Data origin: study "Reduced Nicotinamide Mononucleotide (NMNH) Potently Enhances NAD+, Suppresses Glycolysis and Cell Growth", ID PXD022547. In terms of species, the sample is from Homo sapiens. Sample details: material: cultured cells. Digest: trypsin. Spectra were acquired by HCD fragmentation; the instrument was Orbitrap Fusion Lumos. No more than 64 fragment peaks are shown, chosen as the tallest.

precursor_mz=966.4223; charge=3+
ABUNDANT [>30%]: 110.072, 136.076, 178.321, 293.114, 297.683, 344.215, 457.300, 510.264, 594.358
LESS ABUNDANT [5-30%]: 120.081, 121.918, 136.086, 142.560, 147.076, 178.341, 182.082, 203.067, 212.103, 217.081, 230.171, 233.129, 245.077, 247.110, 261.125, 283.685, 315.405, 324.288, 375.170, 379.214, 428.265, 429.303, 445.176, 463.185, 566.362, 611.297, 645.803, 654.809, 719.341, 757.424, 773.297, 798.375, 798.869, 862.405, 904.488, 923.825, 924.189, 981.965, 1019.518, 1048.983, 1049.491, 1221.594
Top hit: (tmt)-NLHYFN(deam)SDSFASHPNYPYSDEY, probability 90%
PTMs: a TMT 6/10/11-plex tag on the N-terminus and deamidation on N6 | Elemental formula: C130[13C]4H174N29[15N]O43 | Calculated monoisotopic mass: 2896.2456 Da | Error: -0.2 ppm | Species: Homo sapiens
Annotation: 182.08 -> y1; 773.30 -> y6; 344.22 -> b1; 457.30 -> b2; 594.36 -> b3; 297.68 -> b3 2+; 757.42 -> b4; 379.21 -> b4 2+; 904.49 -> b5; 1019.52 -> b6; 510.26 -> b6 2+; 611.30 -> b8 2+; 654.81 -> b9 2+; 293.11 -> y2-H2O; 645.80 -> b9-H2O 2+; 719.34 -> b10-H2O 2+; 798.38 -> b12-H2O 2+; 798.87 -> b12-NH3 2+; 429.30 -> a2; 566.36 -> a3; 203.07 -> int(N(deam)S); 212.10 -> int(PN); 217.08 -> int(DE-CO); 233.13 -> int(YP-CO); 245.08 -> int(DE); 261.13 -> int(YP); 375.17 -> int(PNY); 463.19 -> int(PYSD); 110.07 -> Imm-H; 120.08 -> Imm-F; 136.08 -> Imm-Y; 230.17 -> whole tag